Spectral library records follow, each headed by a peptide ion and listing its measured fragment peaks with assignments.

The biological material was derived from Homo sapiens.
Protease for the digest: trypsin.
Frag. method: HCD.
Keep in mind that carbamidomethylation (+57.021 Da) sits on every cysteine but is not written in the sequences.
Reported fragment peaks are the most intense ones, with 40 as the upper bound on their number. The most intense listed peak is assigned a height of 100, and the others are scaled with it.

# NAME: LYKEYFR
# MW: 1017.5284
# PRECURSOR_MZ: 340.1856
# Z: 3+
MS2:
119.050 [1.7]
120.081 [3.8] <F immonium>
129.103 [64.7]
136.076 [34.6] <Y immonium>
147.044 [1.2]
158.093 [1.9] <y1-NH3>
175.119 [8.9] <y1>
213.124 [1.0]
240.135 [1.8]
247.145 [5.4]
249.160 [5.1] <a2>
275.139 [6.0]
286.140 [2.0]
292.166 [10.6] <int(YK)>
293.116 [1.1] <int(EY)>
305.161 [4.5] <y2-NH3>
322.189 [10.3] <y2>
353.689 [1.2]
354.184 [1.3]
363.185 [12.5] <y5-NH3(2+)>
371.699 [25.8] <y5(2+)>
403.197 [1.4] <int(YKE-H2O)>
421.209 [5.8] <int(YKE)>
430.719 [2.3]
435.713 [1.4]
444.225 [3.6] <y6-H2O(2+)>
444.723 [4.7]
453.230 [30.0] <y6(2+)>
468.229 [1.2] <y3-NH3>
485.252 [26.8] <y3>
556.281 [1.0]
596.283 [9.6] <y4-H2O>
614.295 [100.0] <y4>
624.284 [1.7]
725.365 [1.3] <y5-NH3>
742.389 [17.5] <y5>
752.365 [1.0]
753.360 [1.1]
Confidence: 99%

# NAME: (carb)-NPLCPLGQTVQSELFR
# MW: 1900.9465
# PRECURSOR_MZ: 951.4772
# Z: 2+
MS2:
183.149 [10.7] <int(PL-CO)>
211.144 [13.7] <int(PL)>
255.108 [19.9] <b2>
262.118 [5.1]
288.201 [4.4]
316.124 [4.7]
340.197 [5.1] <a3>
343.179 [11.9]
357.224 [5.5]
368.192 [14.4] <b3>
371.174 [69.9] <int(PLC)>
375.206 [4.5]
387.160 [5.7]
394.283 [8.7]
435.271 [4.3] <y3>
581.311 [7.1] <int(PLCPL)>
618.301 [12.3]
651.344 [7.1] <y5>
687.870 [14.7] <y12(2+)>
731.383 [5.5]
759.377 [4.4] <y13-NH3(2+)>
767.885 [27.9] <y13(2+)>
779.401 [9.9] <y6>
804.522 [4.5]
864.953 [5.2]
872.954 [57.9] <y15(2+)>
878.467 [9.9] <y7>
887.492 [4.3]
912.503 [17.9]
924.596 [5.7]
979.515 [16.3] <y8>
1023.583 [5.6]
1107.568 [12.9] <y9>
1164.598 [24.0] <y10>
1227.736 [5.3]
1228.755 [4.5]
1277.674 [5.1] <y11>
1357.717 [4.8] <y12-NH3>
1374.735 [100.0] <y12>
1534.764 [21.3] <y13>
Confidence: 99%

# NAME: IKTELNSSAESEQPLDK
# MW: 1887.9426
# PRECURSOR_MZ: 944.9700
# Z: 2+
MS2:
129.101 [68.8] <y1-H2O>
147.111 [5.5] <y1>
181.095 [4.1]
183.148 [9.7]
197.163 [6.9]
207.720 [3.4]
225.159 [4.2] <b2-NH3>
226.116 [5.3] <int(QP)>
229.116 [4.1] <int(LD)>
231.095 [7.0] <int(TE)>
242.184 [27.1] <b2>
244.128 [4.4] <y2-H2O>
248.198 [3.4]
262.138 [23.2] <y2>
326.168 [19.2] <int(PLD)>
343.235 [4.1] <b3>
344.178 [8.5] <int(TEL)>
387.185 [7.3]
437.198 [5.1]
454.265 [8.7] <b4-H2O>
472.273 [100.0] <b4>
565.558 [4.9]
582.312 [25.8]
583.307 [25.3] <y5-NH3>
651.258 [6.3]
730.370 [5.3]
816.404 [22.5] <y7>
873.452 [8.8] <b8>
927.455 [19.5]
936.467 [16.8]
1016.487 [8.5] <y9>
1017.476 [7.8]
1073.537 [8.8] <b10>
1103.514 [9.5] <y10>
1104.499 [9.6]
1190.542 [15.2] <y11>
1191.539 [16.8] <y11 iso1>
1304.580 [24.7] <y12>
1417.666 [26.9] <b13>
1647.757 [25.6] <y15>
Confidence: 99%